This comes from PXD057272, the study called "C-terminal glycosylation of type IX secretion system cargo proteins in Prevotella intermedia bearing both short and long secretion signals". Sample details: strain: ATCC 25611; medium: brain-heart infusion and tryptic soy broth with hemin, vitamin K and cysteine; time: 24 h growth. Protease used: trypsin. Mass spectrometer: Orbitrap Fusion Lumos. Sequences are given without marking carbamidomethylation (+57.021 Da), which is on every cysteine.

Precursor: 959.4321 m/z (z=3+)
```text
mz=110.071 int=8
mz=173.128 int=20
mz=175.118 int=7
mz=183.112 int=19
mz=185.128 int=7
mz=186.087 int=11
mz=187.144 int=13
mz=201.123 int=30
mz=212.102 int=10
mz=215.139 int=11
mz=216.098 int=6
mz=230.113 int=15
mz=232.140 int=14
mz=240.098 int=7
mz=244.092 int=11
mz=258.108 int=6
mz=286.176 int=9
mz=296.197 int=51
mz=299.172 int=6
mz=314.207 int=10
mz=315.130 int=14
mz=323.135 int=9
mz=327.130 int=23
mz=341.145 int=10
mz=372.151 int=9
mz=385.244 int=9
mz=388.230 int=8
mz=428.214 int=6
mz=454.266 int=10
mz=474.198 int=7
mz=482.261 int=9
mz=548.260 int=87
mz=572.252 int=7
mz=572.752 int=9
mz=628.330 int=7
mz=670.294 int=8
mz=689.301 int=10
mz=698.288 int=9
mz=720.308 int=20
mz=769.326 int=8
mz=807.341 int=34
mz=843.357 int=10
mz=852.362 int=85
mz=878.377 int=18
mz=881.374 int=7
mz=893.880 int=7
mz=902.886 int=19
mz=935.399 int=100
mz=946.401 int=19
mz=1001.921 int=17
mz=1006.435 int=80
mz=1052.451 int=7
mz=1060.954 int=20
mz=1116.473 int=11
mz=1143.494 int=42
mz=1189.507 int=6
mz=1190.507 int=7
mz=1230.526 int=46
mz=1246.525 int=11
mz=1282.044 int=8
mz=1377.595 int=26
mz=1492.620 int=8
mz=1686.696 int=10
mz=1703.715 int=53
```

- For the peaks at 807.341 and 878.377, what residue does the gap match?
  The interval measures 71.036 and matches alanine (A), residue mass 71.037.

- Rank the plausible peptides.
  1. VTIANEQMQSAPNN[Deamidated]FSHAGASGDCGVGR 0.95

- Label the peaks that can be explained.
  175.118 [y1] | 232.140 [y2] | 388.230 [y4] | 548.260 [y5] | 720.308 [y7] | 807.341 [y8] | 878.377 [y9] | 935.399 [y10] | 1006.435 [y11] | 1143.494 [y12] | 572.252 [y12²⁺] | 1230.526 [y13] | 1377.595 [y14] | 689.301 [y14²⁺] | 1492.620 [y15] | 1703.715 [y17] | 852.362 [y17²⁺] | 1060.954 [y21²⁺] | 1189.507 [y23²⁺] | 1246.525 [y24²⁺] | 1282.044 [y25²⁺] | 201.123 [b2] | 314.207 [b3] | 385.244 [b4] | 628.330 [b6] | 1686.696 [y17-NH3] | 843.357 [y17-H2O²⁺] | 183.112 [b2-H2O] | 296.197 [b3-H2O] | 482.261 [b5-NH3] | 173.128 [a2] | 185.128 [int. IA] | 186.087 [int. AN] | 187.144 [int. TI-CO] | 212.102 [int. PN] | 215.139 [int. TI] | 216.098 [int. QS] | 230.113 [int. EQ-CO] | 240.098 [int. EQ-H2O] | 244.092 [int. NE] | 258.108 [int. EQ] | 286.176 [int. TIA] | 299.172 [int. IAN] | 315.130 [int. ANE] | 327.130 [int. PNN[Deamidated]] | 372.151 [int. NEQ] | 428.214 [int. IANE] | 474.198 [int. PNN[Deamidated]F] | 698.288 [int. PNN[Deamidated]FSH] | 110.071 [immonium H] | 572.752 [y12²⁺ M+1]

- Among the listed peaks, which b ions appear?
  b2, b3, b4 and b6.

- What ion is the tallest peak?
  m/z 935.399 is labelled y10, which refers to the last 10 residues (GASGDCGVGR), charge 1+.